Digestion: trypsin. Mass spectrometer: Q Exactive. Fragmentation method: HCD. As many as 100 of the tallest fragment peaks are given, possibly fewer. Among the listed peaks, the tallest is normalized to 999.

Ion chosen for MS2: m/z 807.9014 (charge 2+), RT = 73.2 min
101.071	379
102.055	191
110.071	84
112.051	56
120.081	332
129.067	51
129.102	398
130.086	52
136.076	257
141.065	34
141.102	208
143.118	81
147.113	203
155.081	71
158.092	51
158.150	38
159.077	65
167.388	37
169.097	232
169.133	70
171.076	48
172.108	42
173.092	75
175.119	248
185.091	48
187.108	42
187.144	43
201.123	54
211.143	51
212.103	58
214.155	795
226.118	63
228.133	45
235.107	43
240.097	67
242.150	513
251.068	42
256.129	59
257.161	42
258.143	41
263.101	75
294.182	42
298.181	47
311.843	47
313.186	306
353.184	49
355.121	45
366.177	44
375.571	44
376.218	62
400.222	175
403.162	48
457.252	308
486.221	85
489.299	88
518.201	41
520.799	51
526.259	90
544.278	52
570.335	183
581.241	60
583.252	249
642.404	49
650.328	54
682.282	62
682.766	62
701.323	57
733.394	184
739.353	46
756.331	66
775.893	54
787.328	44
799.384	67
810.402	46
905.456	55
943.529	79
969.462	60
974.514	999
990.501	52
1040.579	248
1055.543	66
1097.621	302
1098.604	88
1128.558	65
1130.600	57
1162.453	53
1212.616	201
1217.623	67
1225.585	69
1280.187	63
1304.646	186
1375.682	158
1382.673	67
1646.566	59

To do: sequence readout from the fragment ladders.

The precursor m/z of 807.9014 at charge 2+ translates to a neutral mass of 1613.788 Da.

The y ladder begins at 19.018 (water plus a proton) and is read from the C-terminus:
y1 175.119: +156.101 = R
y3 400.222: +225.103 = possibly P + Q (order not shown)
y4 457.252: +57.030 = G
y5 570.335: +113.083 = L/I
y6 733.394: +163.059 = Y
y8 943.529: +210.135 = possibly L/I + P (order not shown)
y9 1040.579: +97.050 = P
y11 1212.616: +172.037 = possibly D + G (order not shown)
How far from the last y ion to MH+? 402.18 = a stretch of undetermined residues

b-ion ladder, read starting at the N-terminus, from a single proton (1.007):
b2 169.097: +168.090 = possibly A + P (order not shown)
b3 256.129: +87.032 = S
b4 403.162: +147.033 = M(+15.99)
b5 518.201: +115.039 = D

Given the precursor mass, the b ion at 518.201 and the y ion at 1040.579 break bonds that are 57.02 apart: G

So far the sequence reads <gap 168.090>SM(ox)DGP<gap 210.135>YLG<gap 225.103>R, with masses in place of the unread parts. Leu and Ile weigh the same, so both are written L.

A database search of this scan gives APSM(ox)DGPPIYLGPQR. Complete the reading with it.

Gap 168.090 -> AP (168.090)
Gap 210.135 -> PI (210.137)
Gap 225.103 -> PQ (225.111)
Its calculated mass is 1613.787 Da, and the precursor gives 1613.788.

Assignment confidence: 99%
Matched peaks: 101.07 is Imm-Q; 136.08 is Imm-Y; 141.10 is a2; 158.09 is y1-NH3; 169.10 is b2; 175.12 is y1; 228.13 is a3; 256.13 is b3; 400.22 is y3; 403.16 is b4; 457.25 is y4; 518.20 is b5; 520.80 is y9^2; 570.34 is y5; 733.39 is y6; 799.38 is precursor-NH3^2; 943.53 is y8; 1040.58 is y9; 1097.62 is y10; 1212.62 is y11